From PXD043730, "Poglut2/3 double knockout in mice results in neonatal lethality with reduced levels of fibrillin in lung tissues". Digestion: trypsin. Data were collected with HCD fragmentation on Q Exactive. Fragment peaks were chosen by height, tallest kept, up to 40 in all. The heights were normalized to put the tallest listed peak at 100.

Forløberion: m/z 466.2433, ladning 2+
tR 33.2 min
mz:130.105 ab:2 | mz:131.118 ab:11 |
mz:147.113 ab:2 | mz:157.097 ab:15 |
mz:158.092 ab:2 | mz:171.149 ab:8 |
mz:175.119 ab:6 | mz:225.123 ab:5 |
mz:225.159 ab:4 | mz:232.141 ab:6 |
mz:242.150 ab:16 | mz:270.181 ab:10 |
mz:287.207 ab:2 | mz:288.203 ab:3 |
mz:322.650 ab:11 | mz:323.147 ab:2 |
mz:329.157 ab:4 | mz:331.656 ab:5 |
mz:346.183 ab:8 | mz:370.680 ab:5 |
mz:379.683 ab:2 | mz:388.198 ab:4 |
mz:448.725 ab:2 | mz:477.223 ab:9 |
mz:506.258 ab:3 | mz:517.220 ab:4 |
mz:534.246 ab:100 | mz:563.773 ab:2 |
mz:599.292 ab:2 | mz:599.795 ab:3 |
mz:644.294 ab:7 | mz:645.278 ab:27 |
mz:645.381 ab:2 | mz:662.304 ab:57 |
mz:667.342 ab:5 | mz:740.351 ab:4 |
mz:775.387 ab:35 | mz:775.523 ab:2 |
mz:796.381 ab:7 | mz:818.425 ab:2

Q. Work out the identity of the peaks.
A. 175.119 [y1 +R]; 232.141 [y2 +G]; 346.183 [y3 +N]; 477.223 [y4 +M]; 534.246 [y5 +G]; 662.304 [y6 +Q]; 331.656 [y6++]; 775.387 [y7 +L]; 388.198 [y7++]; 157.097 [b2 +GV]; 270.181 [b3 +L]; 158.092 [y1-NH3]; 329.157 [y3-NH3]; 517.220 [y5-NH3]; 645.278 [y6-NH3]; 379.683 [y7-NH3++]; 242.150 [int. LQ]

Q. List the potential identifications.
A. GVLQGMNGR
Reliability: high

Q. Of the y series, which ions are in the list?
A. y1, y2, y3, y4, y5, y6 and y7.

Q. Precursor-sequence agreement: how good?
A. The deviation from the calculated m/z of 466.2425 is +1.6 ppm.